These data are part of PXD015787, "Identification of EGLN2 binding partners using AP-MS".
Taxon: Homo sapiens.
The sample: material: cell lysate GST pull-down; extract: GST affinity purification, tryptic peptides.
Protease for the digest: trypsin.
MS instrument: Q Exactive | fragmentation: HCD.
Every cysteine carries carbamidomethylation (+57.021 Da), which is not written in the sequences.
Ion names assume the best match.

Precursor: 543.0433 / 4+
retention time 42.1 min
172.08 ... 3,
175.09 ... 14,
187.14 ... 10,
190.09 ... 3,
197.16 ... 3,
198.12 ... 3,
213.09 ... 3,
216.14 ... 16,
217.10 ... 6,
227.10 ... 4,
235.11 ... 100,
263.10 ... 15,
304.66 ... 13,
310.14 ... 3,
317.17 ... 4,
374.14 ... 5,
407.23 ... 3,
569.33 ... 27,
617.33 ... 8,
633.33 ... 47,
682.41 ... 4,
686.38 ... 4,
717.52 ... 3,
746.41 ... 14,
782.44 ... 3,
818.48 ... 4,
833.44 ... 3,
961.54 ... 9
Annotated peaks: {"y(3) +M[+15.9949]LK": 407.23, "y(5) +PE": 633.33, "y(5)^2": 317.17, "y(6) +L": 746.41, "y(8) +SK": 961.54, "y(13)^2": 782.44, "b(2) +DF": 263.10, "b(7)": 833.44, "y(5)-CH4SO": 569.33, "y(6)-CH4SO": 682.41, "b(3)-H2O": 374.14, "a(2)": 235.11, "internal-SK-H2O": 198.12, "internal-SK": 216.14, "internal-PE": 227.10}
Call: DFETLKVDFLSKLPEM[+15.9949]LK
Reliability: 0.90
Bonds covered: 7 of 17 | Protein: Glutathione S-transferase class-mu 26 kDa isozyme (P08515)